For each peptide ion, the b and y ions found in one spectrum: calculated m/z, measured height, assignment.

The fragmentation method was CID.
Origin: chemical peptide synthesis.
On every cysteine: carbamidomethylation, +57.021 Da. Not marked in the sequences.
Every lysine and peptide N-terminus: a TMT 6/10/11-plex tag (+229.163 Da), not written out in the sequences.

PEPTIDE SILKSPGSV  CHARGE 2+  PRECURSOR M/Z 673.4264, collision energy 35
> (262.14, 10) = y3
> (317.20, 250) = b1
> (359.19, 110) = y4
> (402.24, 120) = y6 2+
> (430.29, 260) = b2
> (446.22, 80) = y5
> (450.82, 759) = b4 2+
> (458.79, 30) = y7 2+
> (494.33, 909) = b5 2+
> (515.33, 130) = y8 2+
> (542.86, 160) = b6 2+
> (543.37, 400) = b3
> (571.37, 440) = b7 2+
> (614.89, 999) = b8 2+
> (803.48, 470) = y6
> (900.63, 290) = b4
> (916.57, 470) = y7
> (987.66, 290) = b5
> (1029.65, 260) = y8

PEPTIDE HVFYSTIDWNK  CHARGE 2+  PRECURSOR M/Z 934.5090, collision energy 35
> (367.23, 310) = b1
> (376.28, 100) = y1
> (466.30, 380) = b2
> (490.32, 110) = y2
> (546.80, 10) = y7 2+
> (613.37, 240) = b3
> (628.33, 10) = y8 2+
> (676.40, 999) = y3
> (701.86, 10) = y9 2+
> (751.40, 10) = y10 2+
> (776.43, 250) = b4
> (791.42, 250) = y4
> (863.46, 110) = b5
> (904.51, 160) = y5
> (964.51, 60) = b6
> (1005.56, 120) = y6
> (1077.59, 70) = b7
> (1092.59, 310) = y7
> (1192.62, 739) = b8
> (1255.65, 250) = y8
> (1378.70, 40) = b9
> (1402.72, 500) = y9
> (1492.74, 70) = b10
> (1501.79, 240) = y10

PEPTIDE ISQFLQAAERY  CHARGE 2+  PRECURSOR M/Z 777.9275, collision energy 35
> (338.18, 230) = y2
> (343.25, 340) = b1
> (430.29, 160) = b2
> (467.22, 40) = y3
> (538.26, 100) = y4
> (558.34, 280) = b3
> (609.30, 180) = y5
> (687.39, 609) = b10 2+
> (705.41, 480) = b4
> (737.36, 190) = y6
> (818.50, 360) = b5
> (850.44, 240) = y7
> (946.56, 480) = b6
> (997.51, 290) = y8
> (1017.59, 340) = b7
> (1088.63, 230) = b8
> (1125.57, 180) = y9
> (1212.60, 999) = y10
> (1217.67, 370) = b9

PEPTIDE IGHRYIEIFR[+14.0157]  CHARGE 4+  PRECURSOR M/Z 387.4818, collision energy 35
> (189.13, 40) = y1
> (225.15, 50) = y3 2+
> (231.82, 10) = b4 3+
> (269.17, 50) = b3 2+
> (286.17, 50) = b5 3+
> (323.87, 90) = b6 3+
> (336.20, 410) = y2
> (337.53, 120) = y7 3+
> (343.25, 10) = b1
> (347.22, 50) = b4 2+
> (366.88, 999) = b7 3+
> (383.22, 240) = y8 3+
> (400.28, 50) = b2
> (404.57, 50) = b8 3+
> (428.75, 100) = b5 2+
> (449.29, 280) = y3
> (485.30, 180) = b6 2+
> (505.79, 110) = y7 2+
> (549.82, 809) = b7 2+
> (574.32, 10) = y8 2+
> (578.33, 60) = y4
> (606.36, 40) = b8 2+

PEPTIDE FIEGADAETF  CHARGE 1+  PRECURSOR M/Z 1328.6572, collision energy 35
> (377.24, 70) = b1
> (490.32, 180) = b2
> (619.37, 350) = b3
> (653.28, 20) = y6
> (676.39, 150) = b4
> (747.42, 190) = b5
> (839.34, 10) = y8
> (862.45, 999) = b6
> (933.49, 270) = b7
> (952.43, 30) = y9
> (1062.53, 470) = b8
> (1163.58, 180) = b9

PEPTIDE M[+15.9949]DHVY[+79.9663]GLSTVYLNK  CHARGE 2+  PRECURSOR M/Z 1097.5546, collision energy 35
> (376.28, 619) = y1
> (377.21, 200) = b1
> (490.32, 90) = y2
> (527.31, 40) = y7 2+
> (571.25, 20) = b7 2+
> (583.85, 30) = y8 2+
> (603.40, 310) = y3
> (612.36, 50) = y9 2+
> (614.77, 50) = b8 2+
> (629.29, 100) = b3
> (665.29, 10) = b9 2+
> (714.83, 140) = b10 2+
> (728.36, 20) = b4
> (766.47, 90) = y4
> (783.41, 140) = y11 2+
> (796.36, 70) = b11 2+
> (851.94, 130) = y12 2+
> (852.90, 50) = b12 2+
> (865.53, 160) = y5
> (909.46, 230) = y13 2+
> (966.58, 290) = y6
> (971.39, 250) = b5
> (1028.41, 220) = b6
> (1053.61, 999) = y7
> (1141.50, 150) = b7
> (1166.70, 150) = y8
> (1223.72, 90) = y9
> (1228.53, 100) = b8
> (1329.57, 80) = b9
> (1428.64, 100) = b10
> (1466.75, 30) = y10
> (1565.82, 30) = y11
> (1591.71, 260) = b11
> (1702.88, 100) = y12
> (1704.79, 170) = b12
> (1817.90, 120) = y13
> (1818.83, 140) = b13

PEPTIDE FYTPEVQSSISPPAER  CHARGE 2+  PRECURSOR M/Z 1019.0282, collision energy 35
> (375.20, 10) = y3
> (377.24, 260) = b1
> (472.25, 30) = y4
> (540.30, 340) = b2
> (569.30, 250) = y5
> (641.35, 490) = b3
> (656.34, 180) = y6
> (769.42, 60) = y7
> (856.45, 110) = y8
> (867.45, 270) = b5
> (943.48, 180) = y9
> (966.51, 170) = b6
> (1071.54, 190) = y10
> (1094.57, 150) = b7
> (1170.61, 260) = y11
> (1181.60, 60) = b8
> (1268.64, 60) = b9
> (1299.65, 30) = y12
> (1381.72, 110) = b10
> (1396.71, 999) = y13
> (1468.75, 270) = b11
> (1497.75, 210) = y14
> (1565.80, 10) = b12
> (1660.82, 260) = y15
> (1662.86, 30) = b13
> (1733.89, 10) = b14
> (1862.94, 70) = b15

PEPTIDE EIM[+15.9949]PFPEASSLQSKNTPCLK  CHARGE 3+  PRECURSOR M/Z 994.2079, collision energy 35
> (359.21, 125) = b1
> (376.28, 125) = y1
> (472.30, 250) = b2
> (619.33, 250) = b3
> (746.44, 500) = y4
> (946.54, 250) = y13 2+
> (961.53, 500) = y6
> (1059.59, 250) = y15 2+
> (1067.57, 125) = b15 2+
> (1118.09, 375) = b16 2+
> (1181.65, 999) = y17 2+
> (1255.16, 250) = y18 2+
> (1303.17, 250) = b19 2+
> (1311.71, 250) = y19 2+

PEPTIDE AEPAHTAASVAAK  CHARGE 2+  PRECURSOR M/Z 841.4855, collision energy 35
> (301.21, 190) = b1
> (376.28, 280) = y1
> (430.25, 789) = b2
> (447.31, 350) = y2
> (454.25, 10) = b7 2+
> (474.29, 10) = y8 2+
> (489.76, 90) = b8 2+
> (518.35, 400) = y3
> (527.30, 90) = b3
> (533.28, 20) = b9 2+
> (542.82, 110) = y9 2+
> (582.81, 40) = b10 2+
> (598.34, 260) = b4
> (617.42, 340) = y4
> (618.33, 80) = b11 2+
> (626.86, 80) = y11 2+
> (653.85, 40) = b12 2+
> (691.39, 200) = y12 2+
> (704.45, 360) = y5
> (735.40, 410) = b5
> (775.49, 340) = y6
> (846.52, 140) = y7
> (907.48, 150) = b7
> (947.57, 420) = y8
> (978.52, 270) = b8
> (1065.55, 110) = b9
> (1084.63, 350) = y9
> (1155.67, 40) = y10
> (1164.62, 90) = b10
> (1235.66, 240) = b11
> (1252.72, 999) = y11
> (1306.70, 120) = b12
> (1381.76, 70) = y12

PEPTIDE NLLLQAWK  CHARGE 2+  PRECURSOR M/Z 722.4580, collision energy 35
> (344.21, 420) = b1
> (376.28, 430) = y1
> (457.30, 679) = b2
> (562.36, 689) = y2
> (570.38, 999) = b3
> (633.39, 729) = y3
> (683.47, 719) = b4
> (761.45, 649) = y4
> (811.52, 669) = b5
> (874.53, 939) = y5
> (882.56, 599) = b6
> (987.62, 539) = y6
> (1068.64, 160) = b7
> (1100.70, 230) = y7

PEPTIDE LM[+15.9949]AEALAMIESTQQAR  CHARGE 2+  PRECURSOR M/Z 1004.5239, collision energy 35
> (690.37, 999) = b4
> (761.41, 200) = b5
> (819.40, 400) = y7
> (874.49, 400) = b6
> (932.48, 400) = y8
> (945.53, 400) = b7
> (1063.52, 599) = y9
> (1076.57, 400) = b8
> (1134.56, 999) = y10
> (1189.65, 200) = b9
> (1247.64, 599) = y11
> (1318.69, 999) = b10
> (1447.72, 599) = y13
> (1518.76, 400) = y14
> (1665.79, 200) = y15